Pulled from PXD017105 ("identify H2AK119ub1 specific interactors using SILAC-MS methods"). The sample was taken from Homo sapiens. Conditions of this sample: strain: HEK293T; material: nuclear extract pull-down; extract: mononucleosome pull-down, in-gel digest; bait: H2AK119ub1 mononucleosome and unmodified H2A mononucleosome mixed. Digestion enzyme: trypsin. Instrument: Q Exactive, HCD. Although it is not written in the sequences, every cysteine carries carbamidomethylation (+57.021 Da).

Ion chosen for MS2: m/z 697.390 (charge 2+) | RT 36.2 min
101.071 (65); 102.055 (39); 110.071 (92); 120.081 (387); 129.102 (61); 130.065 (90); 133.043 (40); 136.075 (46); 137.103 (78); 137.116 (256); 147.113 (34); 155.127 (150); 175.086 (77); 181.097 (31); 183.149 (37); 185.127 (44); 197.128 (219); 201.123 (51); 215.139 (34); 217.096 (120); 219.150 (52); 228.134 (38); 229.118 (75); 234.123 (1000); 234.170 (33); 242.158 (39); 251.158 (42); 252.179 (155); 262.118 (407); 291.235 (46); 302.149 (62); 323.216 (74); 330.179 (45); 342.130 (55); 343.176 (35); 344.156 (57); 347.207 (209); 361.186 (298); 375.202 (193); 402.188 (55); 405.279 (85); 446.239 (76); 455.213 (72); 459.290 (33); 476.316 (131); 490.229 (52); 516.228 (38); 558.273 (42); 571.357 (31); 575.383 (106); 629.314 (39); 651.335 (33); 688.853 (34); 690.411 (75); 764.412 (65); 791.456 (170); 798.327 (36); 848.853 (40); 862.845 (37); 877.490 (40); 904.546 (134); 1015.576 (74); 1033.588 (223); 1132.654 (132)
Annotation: 102.055 [imm. E] | 120.081 [imm. F] | 137.116 [y(1)-H2O] | 155.127 [y(1)] | 197.128 [internal LT-H2O] | 201.123 [internal VE-CO] | 215.139 [internal LT] | 229.118 [internal VE] | 234.123 [a(2)] | 251.158 [internal NK(+8.01)] | 262.118 [b(2)] | 291.235 [y(2)] | 343.176 [b(3)-H2O] | 361.186 [b(3)] | 405.279 [y(3)] | 459.290 [y(4)-NH3] | 476.316 [y(4)] | 490.229 [b(4)] | 575.383 [y(5)] | 690.411 [y(6)] | 791.456 [y(7)] | 904.546 [y(8)] | 1015.576 [y(9)-H2O] | 1033.588 [y(9)] | 1132.654 [y(10)]
ID: NFVELTDVANK(+8.01)K(+8.01)
Posterior probability: 0.90
Next best: -
Molecular formula: C49[13C]12H100N12[15N]4O20
Monoisotopic mass: 1392.7584 Da
Matched intensity: 63%
Bond coverage: 10 of 11
Protein match: Bifunctional 3'-5' exonuclease/ATP-dependent helicase WRN (WRN, Q14191)
Location: 157-168
Taxon: Homo sapiens
Order not shown by the fragments: N1-F2